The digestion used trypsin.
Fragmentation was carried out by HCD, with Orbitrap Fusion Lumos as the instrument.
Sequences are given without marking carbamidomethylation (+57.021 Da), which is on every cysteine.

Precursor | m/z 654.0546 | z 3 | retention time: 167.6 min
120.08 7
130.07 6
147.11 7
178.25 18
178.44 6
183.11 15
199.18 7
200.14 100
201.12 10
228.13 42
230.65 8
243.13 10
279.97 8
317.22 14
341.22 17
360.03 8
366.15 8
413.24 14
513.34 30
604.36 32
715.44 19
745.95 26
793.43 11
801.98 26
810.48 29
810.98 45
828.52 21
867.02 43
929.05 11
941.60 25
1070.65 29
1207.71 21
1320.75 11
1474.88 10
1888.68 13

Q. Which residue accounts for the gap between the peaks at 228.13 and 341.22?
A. Peak-to-peak difference 113.09; matches leucine or isoleucine (L/I), residue mass 113.08.

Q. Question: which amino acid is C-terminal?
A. Lysine, K.

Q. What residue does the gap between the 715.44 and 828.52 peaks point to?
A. It works out to 113.08, which fits leucine or isoleucine (L/I) (residue mass 113.08).

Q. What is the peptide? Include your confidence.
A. {"NLIEVALHELLTTPVGIK": "99%"}

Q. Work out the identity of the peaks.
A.
y1: 147.11
y3: 317.22
y5: 513.34
y7: 715.44
y8: 828.52
y9: 941.60
y10: 1070.65
y11: 1207.71
y11++: 604.36
y14++: 745.95
y15++: 810.48
y16++: 867.02
b2: 228.13
b3: 341.22
a2: 200.14
int(IE): 243.13
int(IEVA): 413.24
y15++ isotope: 810.98

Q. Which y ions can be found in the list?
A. y1, y3, y5, y7, y8, y9, y10, y11, y14, y15 and y16.

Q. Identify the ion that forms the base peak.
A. m/z 200.14 is identified as a2, representing the first 2 residues (NL), charge 1+, minus CO.

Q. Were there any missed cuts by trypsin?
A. Missed cleavages: none.